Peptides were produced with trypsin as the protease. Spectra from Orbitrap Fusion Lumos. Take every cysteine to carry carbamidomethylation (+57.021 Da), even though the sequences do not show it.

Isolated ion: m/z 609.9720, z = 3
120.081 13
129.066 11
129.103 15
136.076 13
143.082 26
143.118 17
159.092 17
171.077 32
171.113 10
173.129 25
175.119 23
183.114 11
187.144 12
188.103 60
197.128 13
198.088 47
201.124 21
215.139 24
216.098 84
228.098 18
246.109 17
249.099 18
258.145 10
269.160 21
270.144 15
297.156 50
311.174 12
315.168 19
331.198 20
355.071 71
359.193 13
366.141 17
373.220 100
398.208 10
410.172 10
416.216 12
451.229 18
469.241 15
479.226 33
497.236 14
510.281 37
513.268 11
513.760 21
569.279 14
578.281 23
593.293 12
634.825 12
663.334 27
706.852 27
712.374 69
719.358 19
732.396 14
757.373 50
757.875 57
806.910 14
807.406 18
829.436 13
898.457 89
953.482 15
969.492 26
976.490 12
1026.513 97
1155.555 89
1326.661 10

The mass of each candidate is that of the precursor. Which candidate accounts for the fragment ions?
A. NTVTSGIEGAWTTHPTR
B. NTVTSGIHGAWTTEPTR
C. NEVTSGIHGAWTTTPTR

Option A, NTVTSGIEGAWTTHPTR. Totals of matched b and y ions: 18 for A, 13 for B and 2 for C.

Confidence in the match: confident
Explained peaks: y3 (373.220), y9 (1026.513), y10 (1155.555), y7 (898.457), b2 (216.098), y6 (712.374), a2 (188.103), y14 2+ M+1 (757.875), b3-H2O (297.156), y14 2+ (757.373), b2-H2O (198.088), y4 (510.281), y12 2+ (663.334), y13 2+ (706.852), y8 (969.492), internal TV-CO (173.129), y10 2+ (578.281), y1 (175.119), y9 2+ (513.760), internal TV (201.124), b3 (315.168), internal TSG-H2O (228.098), y15 2+ M+1 (807.406), Imm-W (159.092), internal GI-CO (143.118), internal TSG (246.109), y15 2+ (806.910), y10-H2O 2+ (569.279), internal TSGI (359.193), y11 2+ (634.825), b4 (416.216), internal GA (129.066), internal TV-H2O (183.114), internal GI (171.113), internal SGI (258.145), b4-H2O (398.208)